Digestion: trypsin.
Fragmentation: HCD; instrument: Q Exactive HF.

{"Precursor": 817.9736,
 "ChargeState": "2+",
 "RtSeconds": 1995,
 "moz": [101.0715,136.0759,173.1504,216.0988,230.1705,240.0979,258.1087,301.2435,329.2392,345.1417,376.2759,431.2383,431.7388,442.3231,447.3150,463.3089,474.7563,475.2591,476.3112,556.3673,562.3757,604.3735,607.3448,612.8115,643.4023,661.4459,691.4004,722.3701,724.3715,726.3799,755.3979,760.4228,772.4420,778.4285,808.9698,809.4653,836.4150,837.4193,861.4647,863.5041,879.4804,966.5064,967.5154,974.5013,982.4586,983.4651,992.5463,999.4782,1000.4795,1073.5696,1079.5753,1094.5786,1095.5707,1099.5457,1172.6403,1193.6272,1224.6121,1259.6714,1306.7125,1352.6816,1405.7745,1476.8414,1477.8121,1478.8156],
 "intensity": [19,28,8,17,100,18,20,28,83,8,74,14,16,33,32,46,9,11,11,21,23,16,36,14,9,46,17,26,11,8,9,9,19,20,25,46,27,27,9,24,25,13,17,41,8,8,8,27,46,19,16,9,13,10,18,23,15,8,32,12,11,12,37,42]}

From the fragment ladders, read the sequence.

Precursor at m/z 817.9736 and 2+, hence neutral mass 1633.933 Da.

y ions: C-terminus first, starting mass water plus a proton (19.018):
y1 376.2759: +357.2581 = K(+229.16)
y2 463.3089: +87.0330 = S
y3 562.3757: +99.0668 = V
y4 661.4459: +99.0702 = V
y6 863.5041: +202.0582 = a mass that would fit A + M, or D + S
y7 992.5463: +129.0422 = E
y8 1079.5753: +87.0290 = S
y9 1193.6272: +114.0519 = N
y10 1306.7125: +113.0853 = L/I
Remaining mass between the last y ion and MH+: 328.23 = V with the terminal +229.16

b ions: N-terminus first, starting mass one proton (1.007):
b1 329.2392: +328.2319 = V with the terminal +229.16
b2 442.3231: +113.0839 = L/I
b3 556.3673: +114.0442 = N
b4 643.4023: +87.0350 = S
b5 772.4420: +129.0397 = E
b7 974.5013: +202.0593 = a mass that would fit A + M, or D + S
b8 1073.5696: +99.0683 = V
b9 1172.6403: +99.0707 = V
b10 1259.6714: +87.0311 = S
The last b ion falls 357.26 short of MH+ minus water, which corresponds to K(+229.16)

So far the sequence reads [+229.1629]-VLNSE[202.0593]VVSK[+229.1629], with masses in place of the unread parts. Each L may be isoleucine.

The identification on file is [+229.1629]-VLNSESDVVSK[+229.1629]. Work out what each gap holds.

The gap of 202.0593 is SD, calculated 202.059.
Its calculated mass is 1633.929 Da, and the precursor gives 1633.933.

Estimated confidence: 99%
Fragment ions:
whole tag: 230.17
a1: 301.24
b1: 329.24
y1: 376.28
b2: 442.32
y2: 463.31
b3: 556.37
y3: 562.38
b4: 643.40
y4: 661.45
b5: 772.44
prec-H2O²⁺: 808.97
prec-NH3²⁺: 809.47
y6: 863.50
b7: 974.50
y7: 992.55
b8: 1073.57
y8: 1079.58
b9: 1172.64
y9: 1193.63
b10: 1259.67
y10: 1306.71
Likely interfering peptide: [+229.1629]-VFQSSTSQEQVYNDC[+57.0215]AK[+229.1629]/3 at m/z 817.08, with y2 447.32, b2 476.31, y3 607.34, b4 691.40, y4 722.37, b5 778.43, y5 836.42, b6 879.48, b7 966.51, y6 999.48